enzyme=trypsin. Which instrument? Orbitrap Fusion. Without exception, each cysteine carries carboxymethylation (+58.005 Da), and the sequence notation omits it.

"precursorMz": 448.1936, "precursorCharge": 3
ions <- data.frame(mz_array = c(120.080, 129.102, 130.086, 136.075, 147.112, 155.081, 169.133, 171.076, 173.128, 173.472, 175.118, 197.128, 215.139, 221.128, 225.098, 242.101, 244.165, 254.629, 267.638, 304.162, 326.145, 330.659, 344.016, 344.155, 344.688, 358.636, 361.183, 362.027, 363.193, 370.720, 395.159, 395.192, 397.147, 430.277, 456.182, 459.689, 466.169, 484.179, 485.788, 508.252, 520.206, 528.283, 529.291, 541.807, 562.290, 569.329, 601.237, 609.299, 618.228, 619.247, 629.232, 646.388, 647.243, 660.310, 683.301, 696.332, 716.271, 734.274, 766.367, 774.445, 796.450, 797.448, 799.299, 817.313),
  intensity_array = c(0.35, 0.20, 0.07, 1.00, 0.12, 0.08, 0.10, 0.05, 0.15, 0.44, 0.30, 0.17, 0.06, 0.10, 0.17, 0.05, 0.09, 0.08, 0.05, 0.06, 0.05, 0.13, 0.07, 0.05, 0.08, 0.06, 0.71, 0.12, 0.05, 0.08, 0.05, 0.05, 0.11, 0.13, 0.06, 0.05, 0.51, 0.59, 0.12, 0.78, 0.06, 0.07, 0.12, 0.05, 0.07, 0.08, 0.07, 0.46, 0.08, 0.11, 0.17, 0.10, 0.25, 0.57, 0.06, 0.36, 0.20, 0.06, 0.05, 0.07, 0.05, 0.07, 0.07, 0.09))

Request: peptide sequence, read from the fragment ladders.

Precursor: m/z 448.1936; charge: 3+; neutral mass: 1341.559 Da.

The y series goes from the C-terminus, and its starting value is water plus a proton (19.018):
y1 175.118: +156.100 = R
y2 304.162: +129.044 = E
y3 361.183: +57.021 = G
y4 508.252: +147.069 = F
y5 609.299: +101.047 = T
y6 696.332: +87.033 = S
What remains between the final y ion and the whole peptide (MH+)? 646.23 = a gap of unknown composition

b ladder from the N-terminus, baseline proton = 1.007:
b2 225.098: +224.091 = a gap that may be H + S (this step gives no order)
b4 397.147: +172.049 = a gap that may be D + G (this step gives no order)
b5 484.179: +87.032 = S
b6 647.243: +163.064 = Y
b7 734.274: +87.031 = S

That gives [224.091][172.049]SYSTFGER; these steps do not settle the rest.

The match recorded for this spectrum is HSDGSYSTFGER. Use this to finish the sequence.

224.091 = HS (calculated 224.091)
172.049 = DG (calculated 172.048)
Total: 1341.559 Da calculated, 1341.559 Da from the precursor.

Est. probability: 99%
Marked peaks: 120.080 is immonium F | 136.075 is immonium Y | 175.118 is y1 | 225.098 is b2 | 254.629 is y4++ | 304.162 is y2 | 344.155 is y3-NH3 | 358.636 is b7-H2O++ | 361.183 is y3 | 395.159 is internal-GSYS | 397.147 is b4 | 456.182 is a5 | 466.169 is b5-H2O | 484.179 is b5 | 508.252 is y4 | 520.206 is b10++ | 609.299 is y5 | 619.247 is a6 | 629.232 is b6-H2O | 647.243 is b6 | 696.332 is y6 | 734.274 is b7 | 817.313 is b8-H2O